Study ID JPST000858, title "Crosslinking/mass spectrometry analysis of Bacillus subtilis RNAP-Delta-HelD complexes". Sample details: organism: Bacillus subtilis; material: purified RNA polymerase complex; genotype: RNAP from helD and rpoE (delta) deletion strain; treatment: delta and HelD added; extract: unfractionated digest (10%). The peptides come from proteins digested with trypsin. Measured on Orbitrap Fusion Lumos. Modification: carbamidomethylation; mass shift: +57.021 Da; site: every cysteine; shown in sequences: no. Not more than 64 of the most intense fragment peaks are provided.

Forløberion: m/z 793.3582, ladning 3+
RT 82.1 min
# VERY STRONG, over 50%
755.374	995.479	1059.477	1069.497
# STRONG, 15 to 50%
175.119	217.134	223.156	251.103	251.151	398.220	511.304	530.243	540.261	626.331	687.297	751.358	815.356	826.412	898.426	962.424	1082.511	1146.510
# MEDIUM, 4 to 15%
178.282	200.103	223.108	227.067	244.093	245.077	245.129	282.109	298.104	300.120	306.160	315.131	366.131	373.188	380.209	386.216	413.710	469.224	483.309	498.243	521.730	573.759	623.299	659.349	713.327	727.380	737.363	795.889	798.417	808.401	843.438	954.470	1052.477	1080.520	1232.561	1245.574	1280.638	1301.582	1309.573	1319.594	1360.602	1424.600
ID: HLFIDEAQDYSPFQM(ox)AYMR, probability 99%
Modifications: oxidation on M15; Chemical formula: C107H152N26O32S2; Mass error: +0.9 ppm; Intensity explained: 93%; Cleavages seen: 17 of 18; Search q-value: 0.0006; Order not shown by the fragments: H1-L2
Fragment assignments: 175.119 (y1); 200.103 (internal-AQ); 217.134 (internal-PF-CO); 223.108 (internal-YS-CO); 223.156 (a2); 227.067 (internal-DE-H2O); 244.093 (internal-QD); 245.077 (internal-DE); 245.129 (internal-PF); 251.103 (internal-YS); 251.151 (b2); 306.160 (y2); 315.131 (internal-AQD); 366.131 (internal-DYS); 373.188 (internal-PFQ); 380.209 (b3-H2O); 398.220 (b3); 413.710 (b7++); 469.224 (y3); 483.309 (a4); 498.243 (y8-CH4SO++); 511.304 (b4); 521.730 (y8-NH3++); 530.243 (y8++); 540.261 (y4); 573.759 (y9++); 623.299 (y5-CH4SO); 626.331 (b5); 687.297 (y5); 727.380 (a6); 737.363 (b6-H2O); 751.358 (y6-CH4SO); 755.374 (b6); 798.417 (a7); 808.401 (b7-H2O); 815.356 (y6); 826.412 (b7); 898.426 (y7-CH4SO); 954.470 (b8); 962.424 (y7); 995.479 (y8-CH4SO); 1052.477 (b9-NH3); 1059.477 (y8); 1069.497 (b9); 1082.511 (y9-CH4SO); 1146.510 (y9); 1232.561 (b10); 1245.574 (y10-CH4SO); 1301.582 (b11-H2O); 1309.573 (y10); 1319.594 (b11); 1360.602 (y11-CH4SO); 1424.600 (y11)